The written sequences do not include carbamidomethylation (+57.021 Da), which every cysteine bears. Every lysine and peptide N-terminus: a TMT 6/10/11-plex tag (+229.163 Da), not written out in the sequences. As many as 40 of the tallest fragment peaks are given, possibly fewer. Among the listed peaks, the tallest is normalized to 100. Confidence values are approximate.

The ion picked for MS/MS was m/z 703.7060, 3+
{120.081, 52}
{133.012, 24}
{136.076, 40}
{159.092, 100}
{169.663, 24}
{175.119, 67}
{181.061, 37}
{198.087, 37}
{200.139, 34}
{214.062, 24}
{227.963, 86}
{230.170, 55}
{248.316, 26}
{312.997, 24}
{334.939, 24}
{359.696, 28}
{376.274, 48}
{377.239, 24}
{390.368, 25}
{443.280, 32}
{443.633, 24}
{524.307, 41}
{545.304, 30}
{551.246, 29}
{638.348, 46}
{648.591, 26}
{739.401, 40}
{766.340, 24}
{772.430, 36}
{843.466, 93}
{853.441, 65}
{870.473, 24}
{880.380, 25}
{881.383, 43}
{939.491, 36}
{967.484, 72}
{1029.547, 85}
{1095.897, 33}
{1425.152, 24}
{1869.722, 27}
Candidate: FFNTNNIWANLAAIDR, very strong, 99%
Modified residues: only the fixed ones; Elemental formula: C94[13C]4H146N25[15N]O26; Monoisotopic mass: 2108.1006 Da; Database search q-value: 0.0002
Annotated peaks:
175.119	y1
545.304	y5
772.430	y7
843.466	y8
1029.547	y9
377.239	b1
524.307	b2
638.348	b3
739.401	b4
853.441	b5
967.484	b6
939.491	a6
120.081	F immonium
159.092	W immonium
230.170	intact tag

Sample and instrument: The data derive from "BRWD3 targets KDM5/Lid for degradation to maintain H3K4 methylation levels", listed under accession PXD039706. The sample is from Drosophila melanogaster. Digestion of the proteins employed trypsin. Instrument: Orbitrap Fusion, HCD.